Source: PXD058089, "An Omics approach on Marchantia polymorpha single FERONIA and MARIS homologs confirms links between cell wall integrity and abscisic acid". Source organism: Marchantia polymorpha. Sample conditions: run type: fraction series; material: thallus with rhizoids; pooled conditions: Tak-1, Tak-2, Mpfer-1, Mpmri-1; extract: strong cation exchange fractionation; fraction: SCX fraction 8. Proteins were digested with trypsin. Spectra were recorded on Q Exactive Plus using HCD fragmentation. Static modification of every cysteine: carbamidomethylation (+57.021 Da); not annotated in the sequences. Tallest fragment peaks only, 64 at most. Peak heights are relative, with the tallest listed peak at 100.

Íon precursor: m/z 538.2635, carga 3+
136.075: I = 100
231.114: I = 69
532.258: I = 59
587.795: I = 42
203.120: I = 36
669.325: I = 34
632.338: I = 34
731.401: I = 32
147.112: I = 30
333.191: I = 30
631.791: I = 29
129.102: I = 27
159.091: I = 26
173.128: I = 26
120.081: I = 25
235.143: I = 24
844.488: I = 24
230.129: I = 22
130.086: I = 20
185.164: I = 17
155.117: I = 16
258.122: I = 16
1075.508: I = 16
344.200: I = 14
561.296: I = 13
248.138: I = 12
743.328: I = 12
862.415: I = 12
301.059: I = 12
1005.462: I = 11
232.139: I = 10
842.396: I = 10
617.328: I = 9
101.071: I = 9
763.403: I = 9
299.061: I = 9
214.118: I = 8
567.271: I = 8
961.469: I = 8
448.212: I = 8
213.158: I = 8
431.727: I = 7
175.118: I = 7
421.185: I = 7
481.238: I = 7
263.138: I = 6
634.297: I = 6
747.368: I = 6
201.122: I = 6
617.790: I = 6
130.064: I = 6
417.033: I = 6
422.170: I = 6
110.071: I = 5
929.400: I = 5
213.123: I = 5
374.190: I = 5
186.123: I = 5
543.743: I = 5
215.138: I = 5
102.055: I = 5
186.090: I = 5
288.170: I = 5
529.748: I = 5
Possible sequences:
  QFYVNVDREEWK (prob. 99%)
Modified residues: none
Chemical formula: C74H105N19O22
Precursor error: +0.3 ppm
Bond coverage: 7 of 11
Protein: RNA helicase (AXG93_3661s1020, A0A176VKJ8)
Peak labels:
* 101.071 = a1
* 102.055 = imm(E)
* 120.081 = imm(F)
* 129.102 = y1-H2O
* 130.086 = y1-NH3
* 136.075 = imm(Y)
* 147.112 = y1
* 159.091 = imm(W)
* 186.123 = internal VN-CO
* 214.118 = internal VN
* 235.143 = internal YV-CO
* 248.138 = a2
* 258.122 = b2-H2O
* 263.138 = internal YV
* 333.191 = y2
* 374.190 = y5^2
* 421.185 = b3-H2O
* 422.170 = b3-NH3
* 481.238 = y7^2
* 529.748 = y8-NH3^2
* 532.258 = parent-H2O^3
* 567.271 = b9-H2O^2
* 587.795 = y9^2
* 631.791 = b10-H2O^2
* 634.297 = b5-H2O
* 669.325 = y10^2
* 747.368 = y5
* 961.469 = y7
* 1005.462 = b8-NH3
* 1075.508 = y8
Probable second peptide in the scan: VMIVAITDGR (2+), giving y1 175.118, b2 231.114, y2 232.139, b3 344.200, y4 448.212, y5 561.296, y6 632.338, y7 731.401, y8 844.488